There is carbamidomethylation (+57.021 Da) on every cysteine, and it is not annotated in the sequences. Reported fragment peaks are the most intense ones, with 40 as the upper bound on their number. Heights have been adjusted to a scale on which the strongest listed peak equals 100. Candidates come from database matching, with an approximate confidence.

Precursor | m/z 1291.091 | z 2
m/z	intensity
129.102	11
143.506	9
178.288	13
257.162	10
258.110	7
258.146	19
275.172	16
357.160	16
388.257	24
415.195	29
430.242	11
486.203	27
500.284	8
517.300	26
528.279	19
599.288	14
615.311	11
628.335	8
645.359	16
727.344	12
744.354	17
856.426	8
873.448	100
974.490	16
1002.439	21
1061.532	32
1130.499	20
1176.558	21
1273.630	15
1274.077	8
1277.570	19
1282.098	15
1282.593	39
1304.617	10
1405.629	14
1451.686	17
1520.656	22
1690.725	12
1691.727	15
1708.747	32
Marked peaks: y1-H2O = 129.102, y2-H2O = 257.162, int(EQ) = 258.110, y2-NH3 = 258.146, y2 = 275.172, int(PMQ) = 357.160, y3 = 388.257, b5 = 415.195, int(PMQE) = 486.203, a6 = 500.284, y4 = 517.300, b6 = 528.279, int(PMQEL) = 599.288, b7 = 615.311, y5-NH3 = 628.335, y5 = 645.359, int(PMQELQ) = 727.344, b8 = 744.354, y7-NH3 = 856.426, y7 = 873.448, b10 = 1002.439, y9 = 1061.532, b11 = 1130.499, y10 = 1176.558, b12 = 1277.570, precursor-H2O^2 = 1282.098, precursor-H2O^2 iso1 = 1282.593, y11 = 1304.617, b13 = 1405.629, y12 = 1451.686, b14 = 1520.656, b16-H2O = 1690.725, b16-H2O iso1 = 1691.727, b16 = 1708.747
Leading candidate: KGGGDLSEEEQFQDSTPMQELQK
Match confidence: 0.99
Could also be: none
PTMs: none
Theoretical neutral mass: 2580.1650 Da
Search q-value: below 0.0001
From protein: Zinc finger MYND domain-containing protein 10 (Zmynd10, Q99ML0)
Position in protein: 152-174
Organism: Mus musculus
Neutral mass: 2580.167 Da
Order not fixed by the main ion series: K1-D5, S15-T16, P17-M18, Q22-K23

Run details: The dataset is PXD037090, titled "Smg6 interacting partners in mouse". Sampled organism(s): Mus musculus. Sample conditions: material: chromatoid body from testis; genotype: Smg6 germ-cell conditional knockout (Ngn3-Cre); extract: DDX4 immunoprecipitation (chromatoid body isolation). The protein sample was treated with trypsin for digestion. The instrument was LTQ Orbitrap Elite, and the fragmentation method was HCD.